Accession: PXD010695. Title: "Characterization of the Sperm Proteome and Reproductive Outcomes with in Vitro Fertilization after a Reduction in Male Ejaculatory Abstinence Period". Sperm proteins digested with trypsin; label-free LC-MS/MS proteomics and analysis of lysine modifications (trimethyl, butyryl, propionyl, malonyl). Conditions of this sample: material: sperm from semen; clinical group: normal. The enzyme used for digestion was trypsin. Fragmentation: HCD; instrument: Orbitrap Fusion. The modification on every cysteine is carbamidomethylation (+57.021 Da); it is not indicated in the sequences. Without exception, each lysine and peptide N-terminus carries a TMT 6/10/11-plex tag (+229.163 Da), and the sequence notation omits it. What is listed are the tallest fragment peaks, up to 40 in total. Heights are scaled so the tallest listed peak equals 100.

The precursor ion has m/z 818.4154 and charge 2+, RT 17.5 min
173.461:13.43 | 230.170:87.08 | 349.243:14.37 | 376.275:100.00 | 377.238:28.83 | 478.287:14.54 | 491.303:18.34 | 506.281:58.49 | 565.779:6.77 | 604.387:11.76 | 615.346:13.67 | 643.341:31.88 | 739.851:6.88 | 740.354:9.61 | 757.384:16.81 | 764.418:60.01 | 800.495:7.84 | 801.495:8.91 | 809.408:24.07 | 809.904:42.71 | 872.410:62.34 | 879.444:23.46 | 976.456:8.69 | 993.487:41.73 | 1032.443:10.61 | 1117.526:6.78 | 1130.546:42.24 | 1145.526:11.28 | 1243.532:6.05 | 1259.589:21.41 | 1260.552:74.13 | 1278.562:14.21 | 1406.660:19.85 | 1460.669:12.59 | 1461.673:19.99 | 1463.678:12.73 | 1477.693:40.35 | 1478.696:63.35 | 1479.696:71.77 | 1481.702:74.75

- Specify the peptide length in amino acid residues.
  The peptide is 9 residues long.

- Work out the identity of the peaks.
  376.275 y1 +K
491.303 y2 +D
604.387 y3 +L
764.418 y4 +C
879.444 y5 +D
993.487 y6 +N
1130.546 y7 +H
565.779 y7++
1259.589 y8 +E
377.238 b1 +F
506.281 b2 +E
643.341 b3 +H
757.384 b4 +N
872.410 b5 +D
1032.443 b6 +C
1145.526 b7 +L
1260.552 b8 +D
976.456 y6-NH3
740.354 b4-NH3
1243.532 b8-NH3
349.243 a1
478.287 a2
615.346 a3
1117.526 a7
809.408 precursor-H2O++
809.904 precursor-NH3++
230.170 whole tag

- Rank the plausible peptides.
  FEHNDCLDK
How sure: almost certain

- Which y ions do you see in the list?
  y1, y2, y3, y4, y5, y6, y7 and y8.

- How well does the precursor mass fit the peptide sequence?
  Referenced to the computed m/z of 818.4137, the error is +2.1 ppm.

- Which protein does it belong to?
  GLIPR1-like protein 1 (GLIPR1L1, Q6UWM5), residues 77 to 85.